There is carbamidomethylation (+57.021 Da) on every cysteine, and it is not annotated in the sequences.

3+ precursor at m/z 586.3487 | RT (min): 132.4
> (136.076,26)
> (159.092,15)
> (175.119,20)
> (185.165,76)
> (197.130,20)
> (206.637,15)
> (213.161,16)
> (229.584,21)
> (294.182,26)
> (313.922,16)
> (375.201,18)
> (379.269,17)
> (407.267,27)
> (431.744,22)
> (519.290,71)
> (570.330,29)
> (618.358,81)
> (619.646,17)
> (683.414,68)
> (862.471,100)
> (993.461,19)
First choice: IVPPVIYLPFVSEKR (confidence 0.90)
Mods: none
Chemical formula: C86H137N19O20
Error: -2.5 ppm
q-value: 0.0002
Protein's organism: Caenorhabditis elegans
Neutral mass: 1756.024 Da
Order not shown by the fragments: I1-V2, V5-L8, P9-F10, S12-K14
Labelled peaks: 136.08 [imm Y], 175.12 [y(1)], 185.17 [a(2)], 197.13 [internal VP], 213.16 [b(2)], 294.18 [internal VPP], 379.27 [a(4)], 407.27 [b(4)], 431.74 [y(7) 2+], 519.29 [y(4)], 570.33 [internal PPVIY], 618.36 [y(5)], 683.41 [internal PPVIYL]

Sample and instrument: This sample is of Caenorhabditis elegans origin. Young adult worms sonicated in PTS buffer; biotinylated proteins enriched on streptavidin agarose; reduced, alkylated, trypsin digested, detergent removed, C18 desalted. Recorded for this sample: material: whole animals, neuronal proteins labelled by TurboID; genotype: pan-neuronal pkc-1(A160E) gain of function; pan-neuronal TurboID; time: young adult; extract: streptavidin-enriched proteins, total peptides. Protease: trypsin. The peptide ions were fragmented by HCD; the mass spectrometer was Q Exactive HF.